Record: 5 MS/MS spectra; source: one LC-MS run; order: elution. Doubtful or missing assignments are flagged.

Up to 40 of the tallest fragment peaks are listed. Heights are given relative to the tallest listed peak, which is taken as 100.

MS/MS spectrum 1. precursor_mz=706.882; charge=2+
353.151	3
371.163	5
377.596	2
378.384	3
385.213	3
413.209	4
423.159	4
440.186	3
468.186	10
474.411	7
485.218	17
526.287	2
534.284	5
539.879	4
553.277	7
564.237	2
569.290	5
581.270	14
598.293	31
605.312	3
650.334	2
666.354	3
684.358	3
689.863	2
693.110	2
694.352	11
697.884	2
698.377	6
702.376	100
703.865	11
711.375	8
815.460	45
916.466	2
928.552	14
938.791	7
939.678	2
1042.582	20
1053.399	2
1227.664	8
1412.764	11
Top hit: (cam)-GAGQNIIPASTGAAK
Match confidence: 25%
Fragment annotation: 353.15 b4-H2O, 371.16 b4, 468.19 b5-NH3, 534.28 y6, 581.27 b6-NH3, 598.29 b6, 684.36 y8-H2O, 694.35 b7-NH3, 702.38 y8, 711.38 b7, 815.46 y9, 928.55 y10, 1042.58 y11, 1227.66 y13

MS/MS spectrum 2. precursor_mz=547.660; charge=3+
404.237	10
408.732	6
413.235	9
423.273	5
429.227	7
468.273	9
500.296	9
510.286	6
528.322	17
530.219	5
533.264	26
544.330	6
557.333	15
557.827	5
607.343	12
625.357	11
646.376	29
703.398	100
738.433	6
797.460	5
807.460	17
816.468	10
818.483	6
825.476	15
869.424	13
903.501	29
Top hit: LVDVTPLSLGIETVGK
Match confidence: 90%
Theoretical neutral mass: 1639.9396 Da
Fragment annotation: 500.30 y10-NH3^2, 510.29 b5-H2O, 557.33 y11^2, 607.34 b6-H2O, 625.36 b6, 646.38 y6, 703.40 y7, 738.43 b7, 807.46 b8-H2O, 816.47 y8, 825.48 b8, 903.50 y9

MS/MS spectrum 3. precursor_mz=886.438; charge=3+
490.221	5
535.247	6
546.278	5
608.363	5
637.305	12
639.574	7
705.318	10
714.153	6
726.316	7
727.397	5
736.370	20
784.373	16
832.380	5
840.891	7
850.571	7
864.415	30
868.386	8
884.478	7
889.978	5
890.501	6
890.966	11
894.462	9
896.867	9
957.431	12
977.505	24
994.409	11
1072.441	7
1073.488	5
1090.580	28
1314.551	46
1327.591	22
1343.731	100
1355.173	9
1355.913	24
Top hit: (cam)-TQTFSTYADNQPGVLIQVFEGER
Match confidence: 35%
Fragment annotation: 490.22 y4, 535.25 b4, 637.31 y5, 705.32 b6-H2O, 727.40 y13-H2O^2, 736.37 y6, 864.42 y7, 868.39 b7-H2O, 957.43 b8, 977.51 y8, 1072.44 b9, 1090.58 y9, 1314.55 b11, 1343.73 y12

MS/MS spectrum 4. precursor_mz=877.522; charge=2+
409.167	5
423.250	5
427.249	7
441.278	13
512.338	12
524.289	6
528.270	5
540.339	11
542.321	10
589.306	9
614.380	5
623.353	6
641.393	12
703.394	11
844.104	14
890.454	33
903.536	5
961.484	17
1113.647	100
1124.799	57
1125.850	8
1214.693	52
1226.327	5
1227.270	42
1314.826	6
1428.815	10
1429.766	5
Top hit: LLVDVTPLSLGIETVGK
Match confidence: 90%
Theoretical neutral mass: 1753.0237 Da
Fragment annotation: 441.28 b4, 540.34 b5, 641.39 b6, 703.39 y7, 1113.65 y11, 1214.69 y12, 1428.82 y14

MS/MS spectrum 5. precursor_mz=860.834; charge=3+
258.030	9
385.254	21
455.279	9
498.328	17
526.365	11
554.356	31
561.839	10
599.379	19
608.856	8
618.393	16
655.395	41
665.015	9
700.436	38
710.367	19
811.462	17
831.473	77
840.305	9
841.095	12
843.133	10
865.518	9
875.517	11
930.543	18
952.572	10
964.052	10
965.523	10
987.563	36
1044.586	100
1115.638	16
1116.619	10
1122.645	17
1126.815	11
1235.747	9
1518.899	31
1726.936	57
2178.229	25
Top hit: LLLDVTPLSLGLETAGGVMTTLIPR
Match confidence: 99%
Theoretical neutral mass: 2579.4608 Da
Fragment annotation: 385.25 y3, 455.28 b4, 554.36 b5, 599.38 y5, 655.40 b6, 700.44 y6, 831.47 y7, 930.54 y8, 952.57 b9, 987.56 y9, 1044.59 y10, 1115.64 y11, 1235.75 b12, 1518.90 b15-H2O, 2178.23 b22-H2O

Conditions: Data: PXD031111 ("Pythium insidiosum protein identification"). The sample was taken from Pythium sp. PV So7. Recorded for this sample: strain: Pi-S; material: cell-free culture filtrate; medium: Sabouraud dextrose broth; time: 7 days; treatment: 25 °C (ambient temperature). Digestion was done with trypsin. These spectra were measured on Bruker Daltonics micrOTOF series.